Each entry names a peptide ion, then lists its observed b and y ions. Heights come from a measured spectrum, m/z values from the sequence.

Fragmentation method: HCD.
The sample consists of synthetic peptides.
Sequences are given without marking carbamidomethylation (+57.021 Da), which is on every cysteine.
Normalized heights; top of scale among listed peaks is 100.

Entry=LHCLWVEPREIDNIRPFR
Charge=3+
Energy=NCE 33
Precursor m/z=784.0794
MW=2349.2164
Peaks
175.119;19 y1
251.150;100 b2
401.738;29 y6(2+)
411.181;36 b3
419.240;14 y3
515.793;5 y8(2+)
524.265;10 b4
706.891;40 y11(2+)
710.344;2 b5
771.413;2 y12(2+)
774.885;5 b12(2+)
802.468;14 y6
809.413;5 b6
820.947;10 y13(2+)
913.987;17 y14(2+)
970.529;19 y15(2+)
1050.544;43 y16(2+)
1548.763;5 b12
//

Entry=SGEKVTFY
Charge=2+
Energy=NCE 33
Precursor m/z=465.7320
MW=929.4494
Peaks
145.061;11 b2
182.081;100 y1
274.103;7 b3
301.661;2 b6(2+)
329.150;17 y2
402.198;12 b4
501.267;22 b5
602.314;40 b6
657.361;5 y5
749.383;18 b7
786.403;3 y6
843.425;2 y7
//

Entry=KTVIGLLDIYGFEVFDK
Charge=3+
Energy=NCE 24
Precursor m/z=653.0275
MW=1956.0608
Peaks
147.113;5 y1
230.150;1 b2
262.140;10 y2
329.218;3 b3
363.250;3 b7(2+)
392.697;7 y6(2+)
409.208;17 y3
420.763;17 b8(2+)
421.208;4 y7(2+)
442.302;13 b4
477.305;10 b9(2+)
499.324;4 b5
502.740;51 y8(2+)
508.277;16 y4
558.837;3 b10(2+)
559.282;6 y9(2+)
587.348;4 b11(2+)
612.408;27 b6
637.319;22 y5
660.882;2 b12(2+)
673.337;2 y11(2+)
725.492;11 b7
774.937;1 b14(2+)
784.388;29 y6
840.519;100 b8
953.603;69 b9
1004.472;71 y8
1116.666;5 b10
1117.556;5 y9
1173.688;5 b11
1232.583;7 y10
//

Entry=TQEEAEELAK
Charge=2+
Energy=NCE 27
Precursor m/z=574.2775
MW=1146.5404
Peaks
147.113;5 y1
218.150;5 y2
230.114;65 b2
331.234;4 y3
359.156;10 b3
460.277;6 y4
488.199;3 b4
523.754;7 y9(2+)
589.319;7 y5
660.356;17 y6
789.399;24 y7
918.441;100 y8
1046.500;1 y9
//

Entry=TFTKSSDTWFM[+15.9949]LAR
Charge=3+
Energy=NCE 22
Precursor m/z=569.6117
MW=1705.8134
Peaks
175.119;7 y1
246.156;11 y2
249.123;22 b2
253.641;6 y4(2+)
327.176;54 y5(2+)
350.171;1 b3
359.240;22 y3
384.182;2 b7(2+)
420.215;25 y6(2+)
434.706;5 b8(2+)
470.739;4 y7(2+)
506.276;58 y4
527.746;18 b9(2+)
528.253;10 y8(2+)
601.280;8 b10(2+)
653.344;100 y5
674.798;8 b11(2+)
679.332;5 y11(2+)
729.856;62 y12(2+)
731.340;5 b12(2+)
767.357;11 b7
803.390;4 y13(2+)
839.423;11 y6
868.405;43 b8
940.471;1 y7
1054.484;28 b9
1055.498;14 y8
1201.552;1 b10
//